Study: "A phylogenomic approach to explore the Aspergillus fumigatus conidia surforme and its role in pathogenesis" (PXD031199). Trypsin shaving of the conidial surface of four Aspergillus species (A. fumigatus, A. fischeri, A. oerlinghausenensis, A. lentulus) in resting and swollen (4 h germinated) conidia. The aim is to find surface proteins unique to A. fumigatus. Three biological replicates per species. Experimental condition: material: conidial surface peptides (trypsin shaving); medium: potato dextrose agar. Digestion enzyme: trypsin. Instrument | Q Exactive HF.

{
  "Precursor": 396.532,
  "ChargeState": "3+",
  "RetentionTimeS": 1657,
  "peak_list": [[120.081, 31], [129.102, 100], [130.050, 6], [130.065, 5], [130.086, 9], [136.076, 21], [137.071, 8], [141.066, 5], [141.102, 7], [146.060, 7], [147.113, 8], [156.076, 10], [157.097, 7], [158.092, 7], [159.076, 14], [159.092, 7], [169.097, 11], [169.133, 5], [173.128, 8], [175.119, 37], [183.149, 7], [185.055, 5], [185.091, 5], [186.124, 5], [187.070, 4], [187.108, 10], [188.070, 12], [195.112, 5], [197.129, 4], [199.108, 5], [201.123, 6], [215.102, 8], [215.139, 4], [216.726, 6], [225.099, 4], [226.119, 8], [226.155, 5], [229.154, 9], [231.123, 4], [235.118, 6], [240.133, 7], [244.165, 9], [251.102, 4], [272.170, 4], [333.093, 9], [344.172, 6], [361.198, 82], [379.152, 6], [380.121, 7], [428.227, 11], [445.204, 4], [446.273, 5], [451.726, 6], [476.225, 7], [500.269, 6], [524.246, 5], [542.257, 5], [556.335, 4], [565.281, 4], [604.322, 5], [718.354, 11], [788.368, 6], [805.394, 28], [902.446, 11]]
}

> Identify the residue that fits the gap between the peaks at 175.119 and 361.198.
Measured gap 186.079 versus residue mass 186.079: a match to tryptophan (W).

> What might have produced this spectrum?
1) VDAPSNKDWR (prob. 99%)

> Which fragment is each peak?
361.20 y2 | 175.12 y1 | 805.39 y6 | 902.45 y7 | 187.11 a2 | 215.10 b2 | 159.09 imm W | 158.09 y1-NH3 | 476.23 y3 | 344.17 y2-NH3 | 788.37 y6-NH3 | 451.73 y7++ | 604.32 y4 | 542.26 int(PSNKD) | 445.20 int(SNKD)

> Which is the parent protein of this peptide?
Glyceraldehyde-3-phosphate dehydrogenase (IFM46972_04506, A0A8H3NNS8, Aspergillus udagawae), residues 227 to 236 (shared; other genes: 7).

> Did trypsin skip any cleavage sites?
After K7; 1 in total.